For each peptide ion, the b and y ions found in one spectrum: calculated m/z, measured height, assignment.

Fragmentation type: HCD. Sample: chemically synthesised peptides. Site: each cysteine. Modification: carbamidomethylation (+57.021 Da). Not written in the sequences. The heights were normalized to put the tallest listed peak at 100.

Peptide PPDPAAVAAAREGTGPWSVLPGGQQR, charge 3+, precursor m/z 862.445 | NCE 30
175.119 7 (y1)
195.113 5 (b2)
310.140 64 (b3)
321.670 9 (y6++)
478.230 5 (b5)
545.279 2 (y5)
549.267 5 (b6)
642.332 57 (y6)
648.335 5 (b7)
755.416 16 (y7)
854.484 7 (y8)
866.426 5 (b18++)
898.464 7 (y17++)
915.960 5 (b19++)
933.982 11 (y18++)
941.516 9 (y9)
969.501 30 (y19++)
972.502 11 (b20++)
1019.035 20 (y20++)
1054.553 20 (y21++)
1090.072 9 (y22++)
1138.598 100 (y23++)
1196.112 18 (y24++)
1244.638 18 (y25++)

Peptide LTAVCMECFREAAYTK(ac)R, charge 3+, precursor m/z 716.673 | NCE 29
175.119 4 (y1)
215.139 13 (b2)
286.176 6 (b3)
385.245 2 (b4)
446.272 2 (y3)
518.780 2 (y8++)
592.315 3 (y9++)
609.336 3 (y4)
672.330 10 (y10++)
680.373 3 (y5)
736.851 17 (y11++)
751.410 3 (y6)
802.371 30 (y12++)
880.452 2 (y7)
882.387 100 (y13++)
931.921 43 (y14++)
967.440 69 (y15++)
1017.963 18 (y16++)

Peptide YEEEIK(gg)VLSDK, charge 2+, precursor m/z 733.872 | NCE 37
147.113 41 (y1)
262.140 41 (y2)
293.113 100 (b2)
349.172 94 (y3)
422.156 32 (b3)
458.777 3 (y7++)
462.256 88 (y4)
551.198 18 (b4)
561.324 81 (y5)
803.462 80 (y6)
906.420 3 (b6)
916.546 39 (y7)
1045.589 31 (y8)
1174.631 42 (y9)
1303.674 8 (y10)

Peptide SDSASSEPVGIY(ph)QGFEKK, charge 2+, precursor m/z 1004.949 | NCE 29
147.113 2 (y1)
203.066 1 (b2)
275.208 9 (y2)
290.098 8 (b3)
361.135 7 (b4)
404.250 4 (y3)
448.167 8 (b5)
535.199 2 (b6)
551.319 2 (y4)
608.340 9 (y5)
664.242 14 (b7)
673.331 25 (y11++)
736.399 8 (y6)
761.295 5 (b8)
781.369 4 (y13++)
824.885 11 (y14++)
860.363 11 (b9)
903.919 11 (y16++)
917.385 2 (b10)
979.428 29 (y7)
1030.469 2 (b11)
1092.513 8 (y8)
1149.534 47 (y9)
1345.655 100 (y11)
1474.698 2 (y12)
1561.730 6 (y13)
1648.762 4 (y14)

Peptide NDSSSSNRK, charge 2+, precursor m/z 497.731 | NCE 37
147.113 25 (y1)
230.077 71 (b2)
296.164 9 (y5++)
303.214 3 (y2)
317.109 9 (b3)
339.680 14 (y6++)
383.196 25 (y7++)
417.257 12 (y3)
440.710 13 (y8++)
504.289 33 (y4)
591.321 80 (y5)
678.353 81 (y6)
765.385 100 (y7)
880.412 19 (y8)

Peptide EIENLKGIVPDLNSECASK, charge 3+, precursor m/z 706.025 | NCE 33
147.113 11 (y1)
234.145 15 (y2)
243.134 13 (b2)
305.182 9 (y3)
372.177 3 (b3)
465.213 38 (y4)
486.219 9 (b4)
560.751 75 (y10++)
594.255 21 (y5)
599.304 18 (b5)
610.285 8 (y11++)
681.287 56 (y6)
727.398 3 (b6)
759.385 3 (y14++)
784.420 27 (b7)
795.330 63 (y7)
815.927 2 (y15++)
897.504 41 (b8)
908.414 50 (y8)
937.470 7 (y17++)
996.572 19 (b9)
1023.441 48 (y9)
1120.494 100 (y10)
1208.652 7 (b11)
1219.562 3 (y11)
1389.668 4 (y13)

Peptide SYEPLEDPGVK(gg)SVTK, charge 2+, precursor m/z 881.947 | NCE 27
147.113 2 (y1)
248.160 6 (y2)
251.103 21 (b2)
380.145 8 (b3)
434.261 6 (y4)
465.274 4 (y8++)
477.198 3 (b4)
587.309 1 (y10++)
590.282 3 (b5)
643.851 2 (y11++)
676.399 9 (y5)
692.378 100 (y12++)
719.325 5 (b6)
756.899 7 (y13++)
775.467 2 (y6)
832.489 3 (y7)
834.352 3 (b7)
929.541 70 (y8)
1044.568 24 (y9)
1087.494 2 (b10)
1173.611 17 (y10)
1286.695 5 (y11)
1383.748 29 (y12)
1512.790 1 (y13)

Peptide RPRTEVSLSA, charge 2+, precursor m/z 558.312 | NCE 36
177.087 93 (y2)
254.161 9 (b2)
290.171 7 (y3)
320.680 70 (b5++)
370.214 20 (b6++)
410.262 5 (b3)
413.730 100 (b7++)
470.272 47 (b8++)
513.788 74 (b9++)
640.353 3 (b5)
739.421 6 (b6)
826.453 11 (b7)
862.463 8 (y8)
939.537 11 (b8)
959.516 50 (y9)

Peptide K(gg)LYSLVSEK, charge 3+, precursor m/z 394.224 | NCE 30
147.113 73 (y1)
276.155 18 (y2)
356.229 32 (b2)
363.187 100 (y3)
462.256 92 (y4)
519.293 19 (b3)
575.340 27 (y5)
606.325 25 (b4)
662.372 62 (y6)
719.409 12 (b5)
825.435 9 (y7)

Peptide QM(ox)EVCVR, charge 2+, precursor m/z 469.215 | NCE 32
175.119 29 (y1)
267.147 2 (y4++)
274.187 18 (y2)
276.101 4 (b2)
405.186 3 (y6++)
434.218 86 (y3)
533.286 44 (y4)
662.329 100 (y5)
809.364 5 (y6)